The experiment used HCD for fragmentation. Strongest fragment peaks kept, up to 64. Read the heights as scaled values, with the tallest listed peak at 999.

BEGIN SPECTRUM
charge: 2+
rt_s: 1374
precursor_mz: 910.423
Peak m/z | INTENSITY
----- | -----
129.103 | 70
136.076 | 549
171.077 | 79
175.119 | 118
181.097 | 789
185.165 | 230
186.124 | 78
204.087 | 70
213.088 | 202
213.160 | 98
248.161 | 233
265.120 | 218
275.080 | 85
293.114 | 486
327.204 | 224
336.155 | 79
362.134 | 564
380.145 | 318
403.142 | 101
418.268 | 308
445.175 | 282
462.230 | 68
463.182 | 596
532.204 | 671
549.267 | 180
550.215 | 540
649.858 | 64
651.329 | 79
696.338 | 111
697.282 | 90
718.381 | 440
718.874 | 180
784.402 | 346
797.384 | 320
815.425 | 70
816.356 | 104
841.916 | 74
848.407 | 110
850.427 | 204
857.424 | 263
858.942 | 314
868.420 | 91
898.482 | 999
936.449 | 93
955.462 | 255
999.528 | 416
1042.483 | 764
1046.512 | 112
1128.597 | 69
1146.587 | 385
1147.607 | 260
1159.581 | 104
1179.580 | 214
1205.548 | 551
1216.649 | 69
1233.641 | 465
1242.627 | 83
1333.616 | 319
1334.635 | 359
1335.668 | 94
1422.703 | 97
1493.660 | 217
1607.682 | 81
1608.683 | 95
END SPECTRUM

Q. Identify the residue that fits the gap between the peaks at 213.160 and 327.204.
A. The spacing comes out at 114.044. That corresponds to asparagine (N), residue mass 114.043.

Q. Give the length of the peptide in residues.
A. 16 amino acid residues.

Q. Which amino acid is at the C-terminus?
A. That is arginine (R).

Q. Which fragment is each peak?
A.
- immonium Y, 136.076
- y1, 175.119
- a2, 185.165
- b2, 213.160
- b3, 327.204
- internal-TFS, 336.155
- internal-NC[+57.0215]Q, 403.142
- y4, 462.230
- y5, 549.267
- y6, 696.338
- y7, 797.384
- y8, 868.420
- y9, 955.462
- y10, 1042.483
- y11, 1205.548
- y12, 1333.616
- y13, 1493.660
- y14, 1607.682
- y14 iso1, 1608.683

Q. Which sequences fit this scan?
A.
1. LVNC[+57.0215]QYSSATFSTGER, very likely, 90%

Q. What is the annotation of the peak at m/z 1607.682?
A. You are looking at y14 at m/z 1607.682, which corresponds to the last 14 residues (NCQYSSATFSTGER), charge 1+.